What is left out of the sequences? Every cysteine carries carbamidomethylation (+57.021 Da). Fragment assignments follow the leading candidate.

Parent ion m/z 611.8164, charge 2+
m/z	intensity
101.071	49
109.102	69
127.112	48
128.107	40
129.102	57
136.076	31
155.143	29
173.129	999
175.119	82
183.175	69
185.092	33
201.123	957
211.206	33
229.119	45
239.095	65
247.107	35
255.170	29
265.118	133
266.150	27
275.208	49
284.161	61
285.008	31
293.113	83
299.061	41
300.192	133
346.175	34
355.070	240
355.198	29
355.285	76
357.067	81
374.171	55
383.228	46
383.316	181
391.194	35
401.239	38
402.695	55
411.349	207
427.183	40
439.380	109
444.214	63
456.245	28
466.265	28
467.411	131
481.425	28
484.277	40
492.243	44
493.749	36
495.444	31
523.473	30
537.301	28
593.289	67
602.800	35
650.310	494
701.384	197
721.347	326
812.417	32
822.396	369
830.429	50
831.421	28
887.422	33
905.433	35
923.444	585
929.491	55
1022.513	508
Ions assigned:
175.119  y1
391.194  y3
492.243  y4
593.289  y5
650.310  y6
721.347  y7
822.396  y8
923.444  y9
1022.513  y10
201.123  b2
300.192  b3
401.239  b4
374.171  y3-NH3
402.695  y8-H2O++
905.433  y9-H2O
383.228  b4-H2O
484.277  b5-H2O
173.129  a2
Proposed peptide: TVVTTAGTTSER (confidence 0.99)
Mods: none | Elemental formula: C49H87N15O21 | Theoretical neutral mass: 1221.6201 Da | Mass error: -1.5 ppm | Backbone bonds with an ion: 9 of 11 | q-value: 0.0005 | From protein: Glutamate/aspartate periplasmic-binding protein (gltI, A0AAW9D4T4) | Organism: Burkholderia thailandensis | Neutral mass: 1221.618 Da | Stretches of unproven order: T1-V2, S10-E11

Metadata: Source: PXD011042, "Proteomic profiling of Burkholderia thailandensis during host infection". Organisms in this study: Homo sapiens and Burkholderia thailandensis. Sample conditions: extract: total lysate (input); fraction: gel band 9. For digestion, trypsin was used. Source instrument: Q Exactive.